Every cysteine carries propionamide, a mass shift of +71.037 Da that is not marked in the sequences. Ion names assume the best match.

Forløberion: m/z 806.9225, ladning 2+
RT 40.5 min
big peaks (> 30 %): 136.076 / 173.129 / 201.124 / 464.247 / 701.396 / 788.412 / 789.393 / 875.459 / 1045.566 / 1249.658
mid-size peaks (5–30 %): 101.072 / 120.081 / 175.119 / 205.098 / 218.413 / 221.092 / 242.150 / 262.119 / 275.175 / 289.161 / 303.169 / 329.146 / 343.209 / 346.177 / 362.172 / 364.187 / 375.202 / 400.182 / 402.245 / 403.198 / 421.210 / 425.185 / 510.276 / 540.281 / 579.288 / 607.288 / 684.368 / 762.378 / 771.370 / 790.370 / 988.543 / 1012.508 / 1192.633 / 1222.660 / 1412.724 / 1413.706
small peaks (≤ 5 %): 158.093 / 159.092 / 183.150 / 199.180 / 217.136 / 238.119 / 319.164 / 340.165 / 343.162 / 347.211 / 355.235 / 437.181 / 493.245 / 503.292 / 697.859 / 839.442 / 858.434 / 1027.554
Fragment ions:
y1: 175.119
y2: 289.161
y3: 402.245
y4: 503.292
y6: 701.396
y8: 875.459
y9: 988.543
y10: 1045.566
y11: 1192.633
y12: 1249.658
y13: 1412.724
b2: 201.124
b3: 364.187
b4: 421.210
y1-NH3: 158.093
y6-NH3: 684.368
y8-NH3: 858.434
y10-H2O: 1027.554
y13-H2O++: 697.859
b3-H2O: 346.177
b4-H2O: 403.198
b6-H2O: 607.288
a2: 173.129
int GF: 205.098
int YG: 221.092
int GFG: 262.119
int GFGL: 375.202
int YGFG: 425.185
imm(F): 120.081
imm(Y): 136.076
Rank 1: SIYGFGLSSPTTINR
Probability: 99%
Other candidates: none
Chemical formula: C72H113N19O23
Calculated mass: 1611.8257 Da
Precursor mass error: +3.0 ppm
Backbone bonds with an ion: 11 of 14
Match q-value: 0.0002
Precursor neutral mass: 1611.830 Da

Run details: The protease used was trypsin. The instrument used was Q Exactive.